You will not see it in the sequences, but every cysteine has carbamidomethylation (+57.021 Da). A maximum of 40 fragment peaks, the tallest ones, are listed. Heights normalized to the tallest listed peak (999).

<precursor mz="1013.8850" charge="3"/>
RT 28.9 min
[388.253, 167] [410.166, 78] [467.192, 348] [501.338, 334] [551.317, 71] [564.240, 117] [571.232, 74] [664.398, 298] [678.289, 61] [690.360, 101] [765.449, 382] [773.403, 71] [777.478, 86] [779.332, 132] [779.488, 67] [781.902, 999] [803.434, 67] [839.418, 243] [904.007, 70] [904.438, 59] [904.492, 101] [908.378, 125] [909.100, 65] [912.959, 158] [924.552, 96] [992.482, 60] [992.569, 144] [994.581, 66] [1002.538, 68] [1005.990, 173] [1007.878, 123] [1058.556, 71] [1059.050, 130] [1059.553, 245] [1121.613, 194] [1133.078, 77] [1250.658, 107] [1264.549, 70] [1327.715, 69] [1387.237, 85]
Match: PVAPSVLLFPPSKEELTTGTATIVCVANK (0.90)
Mods: only the fixed ones
Precursor error: -1.0 ppm
Bonds covered: 7 of 28
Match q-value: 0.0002
Measured neutral mass: 3038.633 Da
Cleavage: one end was not made by the enzyme
Residues whose order the peaks leave open: P1-V6, P10-A21, V24-K29
Explained peaks: 551.317 [b6], 664.398 [b7], 690.360 [y6], 777.478 [b8], 803.434 [y7], 904.492 [y8], 924.552 [b9], 1007.878 [p-H2O+++], 1058.556 [y20++], 1059.050 [y20++ iso1], 1059.553 [y10-NH3]

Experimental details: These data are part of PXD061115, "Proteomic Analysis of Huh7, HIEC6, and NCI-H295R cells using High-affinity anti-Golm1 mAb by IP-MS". The sample derives from Homo sapiens. Immunoprecipitation coupled to mass spectrometry was used to find proteins interacting with Golm1 (GP73). A high-affinity anti-Golm1 monoclonal antibody or control IgG was used to pull down proteins from human cell line lysates, and proteins enriched in or exclusive to the Golm1 pull-down were considered putative partners. Sample details: strain: NCI-H295R; treatment: control IgG pull-down; extract: immunoprecipitation. Cleaved with trypsin. For these measurements the instrument was Bruker Daltonics timsTOF series.